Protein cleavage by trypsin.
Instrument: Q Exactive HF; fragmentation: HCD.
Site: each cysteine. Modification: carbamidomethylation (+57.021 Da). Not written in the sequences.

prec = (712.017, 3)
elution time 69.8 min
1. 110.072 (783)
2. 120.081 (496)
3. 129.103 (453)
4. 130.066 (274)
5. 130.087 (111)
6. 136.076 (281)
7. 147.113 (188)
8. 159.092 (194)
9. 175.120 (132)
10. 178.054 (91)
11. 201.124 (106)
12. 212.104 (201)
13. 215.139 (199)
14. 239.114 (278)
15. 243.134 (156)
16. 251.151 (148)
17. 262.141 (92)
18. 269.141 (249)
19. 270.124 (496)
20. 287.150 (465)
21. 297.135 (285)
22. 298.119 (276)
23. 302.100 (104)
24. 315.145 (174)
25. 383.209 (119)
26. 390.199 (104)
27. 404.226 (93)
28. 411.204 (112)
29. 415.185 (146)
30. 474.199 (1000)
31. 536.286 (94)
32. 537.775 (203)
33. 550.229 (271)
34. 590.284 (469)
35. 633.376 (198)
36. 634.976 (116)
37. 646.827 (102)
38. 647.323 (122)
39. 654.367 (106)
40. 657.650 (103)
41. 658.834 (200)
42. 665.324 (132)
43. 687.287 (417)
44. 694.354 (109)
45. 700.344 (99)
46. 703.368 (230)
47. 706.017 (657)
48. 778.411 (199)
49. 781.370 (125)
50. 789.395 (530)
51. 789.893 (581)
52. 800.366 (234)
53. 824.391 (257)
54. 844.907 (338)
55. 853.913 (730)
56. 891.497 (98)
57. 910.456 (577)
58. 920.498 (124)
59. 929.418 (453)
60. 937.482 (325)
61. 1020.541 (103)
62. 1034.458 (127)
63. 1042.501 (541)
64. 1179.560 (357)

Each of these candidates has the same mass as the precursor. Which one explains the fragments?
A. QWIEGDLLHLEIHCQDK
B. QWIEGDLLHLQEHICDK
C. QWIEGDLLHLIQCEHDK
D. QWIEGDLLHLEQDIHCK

A, peptide QWIEGDLLHLEIHCQDK.

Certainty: confident, 99%
Ion assignments: 110.072 (imm H), 129.103 (y1-H2O), 130.087 (y1-NH3), 147.113 (y1), 159.092 (imm W), 215.139 (internal-IE-CO), 243.134 (internal-IE), 251.151 (internal-LH), 262.141 (y2), 287.150 (a2), 297.135 (b2-H2O), 298.119 (b2-NH3), 302.100 (internal-EGD), 315.145 (b2), 390.199 (y3), 411.204 (b3-NH3), 415.185 (internal-IEGD), 537.775 (b9-H2O²⁺), 550.229 (y4), 590.284 (y9²⁺), 646.827 (y10²⁺), 647.323 (y10²⁺ M+1), 658.834 (b11-H2O²⁺), 687.287 (y5), 703.368 (y11²⁺), 706.017 (parent-H2O³⁺), 789.395 (y13²⁺), 789.893 (y13²⁺ M+1), 800.366 (y6), 824.391 (b7-H2O), 844.907 (y14-H2O²⁺), 853.913 (y14²⁺), 910.456 (y15²⁺), 929.418 (y7), 937.482 (b8-H2O), 1042.501 (y8), 1179.560 (y9)